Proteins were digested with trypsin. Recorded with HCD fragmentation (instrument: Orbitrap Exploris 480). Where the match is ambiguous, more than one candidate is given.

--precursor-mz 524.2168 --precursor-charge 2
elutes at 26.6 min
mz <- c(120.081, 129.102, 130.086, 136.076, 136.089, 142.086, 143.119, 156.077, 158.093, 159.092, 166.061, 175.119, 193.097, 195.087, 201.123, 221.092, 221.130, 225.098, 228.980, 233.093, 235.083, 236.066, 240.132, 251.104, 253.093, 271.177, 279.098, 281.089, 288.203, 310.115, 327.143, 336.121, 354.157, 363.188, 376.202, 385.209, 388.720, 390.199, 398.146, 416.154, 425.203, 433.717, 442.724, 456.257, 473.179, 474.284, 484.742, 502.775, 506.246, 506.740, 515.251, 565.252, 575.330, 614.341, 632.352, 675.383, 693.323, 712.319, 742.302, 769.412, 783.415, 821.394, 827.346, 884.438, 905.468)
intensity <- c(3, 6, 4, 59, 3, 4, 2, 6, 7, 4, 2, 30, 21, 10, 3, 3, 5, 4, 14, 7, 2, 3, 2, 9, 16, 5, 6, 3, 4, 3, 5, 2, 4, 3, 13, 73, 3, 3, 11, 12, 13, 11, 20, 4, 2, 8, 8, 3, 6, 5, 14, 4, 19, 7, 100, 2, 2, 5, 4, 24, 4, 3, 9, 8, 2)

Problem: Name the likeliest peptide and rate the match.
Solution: GYDFSDSEK
Confidence: highly likely, 95%
Also possible: none in contention

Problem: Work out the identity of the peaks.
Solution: 136.076 [Y immonium]; 193.097 [a2]; 827.346 [y7]; 129.102 [y1-H2O]; 712.319 [y6]; 565.252 [y5]; 130.086 [y1-NH3]; 221.092 [b2]; 363.188 [y3]; 120.081 [F immonium]; 336.121 [b3]
Probably co-isolated: YDHGTWLR (2+, m/z 524.25): 175.119 [y1]; 279.098 [b2]; 288.203 [y2]; 473.179 [b4]; 474.284 [y3]; 575.330 [y4]; 632.352 [y5]; 769.412 [y6]; 884.438 [y7]